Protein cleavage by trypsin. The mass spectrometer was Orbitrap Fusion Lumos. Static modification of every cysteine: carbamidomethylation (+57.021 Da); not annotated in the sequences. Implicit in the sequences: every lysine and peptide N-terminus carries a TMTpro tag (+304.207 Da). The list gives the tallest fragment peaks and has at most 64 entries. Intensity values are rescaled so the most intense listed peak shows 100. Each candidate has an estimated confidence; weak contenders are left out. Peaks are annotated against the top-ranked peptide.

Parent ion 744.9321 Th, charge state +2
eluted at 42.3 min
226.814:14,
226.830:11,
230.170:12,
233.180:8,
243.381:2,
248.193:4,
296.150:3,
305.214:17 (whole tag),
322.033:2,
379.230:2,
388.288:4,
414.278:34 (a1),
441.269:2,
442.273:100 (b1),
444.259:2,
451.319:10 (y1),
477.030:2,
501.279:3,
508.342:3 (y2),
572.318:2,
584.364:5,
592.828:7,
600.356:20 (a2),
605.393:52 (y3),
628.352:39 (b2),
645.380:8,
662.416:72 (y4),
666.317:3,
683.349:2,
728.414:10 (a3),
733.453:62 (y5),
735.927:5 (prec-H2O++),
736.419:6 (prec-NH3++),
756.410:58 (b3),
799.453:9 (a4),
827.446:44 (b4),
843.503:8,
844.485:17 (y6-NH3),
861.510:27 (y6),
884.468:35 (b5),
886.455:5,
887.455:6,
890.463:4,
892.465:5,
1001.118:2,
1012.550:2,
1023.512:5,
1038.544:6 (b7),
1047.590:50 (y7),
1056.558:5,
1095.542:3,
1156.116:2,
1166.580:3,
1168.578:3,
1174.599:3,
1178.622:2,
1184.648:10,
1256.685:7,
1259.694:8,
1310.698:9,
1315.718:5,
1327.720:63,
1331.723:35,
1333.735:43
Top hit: HWQAGPGK
Assignment confidence: near certain
Formula: C56[13C]14H107N15[15N]4O16
Theoretical neutral mass: 1487.8494 Da
Mass error: +0.1 ppm
Intensity explained: 67%
Bond coverage: 7 of 7
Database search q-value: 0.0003
Stretches of unproven order: none